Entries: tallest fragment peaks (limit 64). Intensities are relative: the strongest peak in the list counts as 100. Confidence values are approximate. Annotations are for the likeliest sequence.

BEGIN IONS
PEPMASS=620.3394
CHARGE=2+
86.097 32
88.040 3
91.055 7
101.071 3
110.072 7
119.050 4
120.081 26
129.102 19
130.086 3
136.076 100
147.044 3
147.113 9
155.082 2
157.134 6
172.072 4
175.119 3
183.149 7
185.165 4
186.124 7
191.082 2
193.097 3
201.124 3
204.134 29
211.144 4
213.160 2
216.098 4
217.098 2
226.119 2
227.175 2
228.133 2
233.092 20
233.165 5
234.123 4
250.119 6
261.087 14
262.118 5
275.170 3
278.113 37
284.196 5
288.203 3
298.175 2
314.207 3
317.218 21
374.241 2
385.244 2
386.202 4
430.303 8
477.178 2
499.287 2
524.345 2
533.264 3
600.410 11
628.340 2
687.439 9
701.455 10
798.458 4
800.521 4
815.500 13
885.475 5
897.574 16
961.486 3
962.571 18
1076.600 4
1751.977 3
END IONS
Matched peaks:
mz,ion
147.11,y1
204.13,y2
317.22,y3
430.30,y4
600.41,y6
701.46,y7
815.50,y8
962.57,y9
278.11,b2
129.10,y1-H2O
130.09,y1-NH3
186.12,y2-H2O
261.09,b2-NH3
250.12,a2
216.10,internal NT
227.18,internal LI
234.12,internal NF-CO
262.12,internal NF
284.20,internal GLI
385.24,internal TGLI
386.20,internal NTGL
86.10,imm. L/I
120.08,imm. F
136.08,imm. Y
Rank 1: YNFNTGLIIGK [99%]
PTMs: none; Bonds covered: 8 of 10; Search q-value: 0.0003; Protein match: Probable glutamine--tRNA ligase (NEMVEDRAFT_v1g167786, A7S8N2)

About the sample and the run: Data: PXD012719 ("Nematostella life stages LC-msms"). Sample species: Nematostella vectensis. Protease: trypsin. Spectrometer: Q Exactive. Fragments with a clear isotope pattern were recalculated as singly charged ions.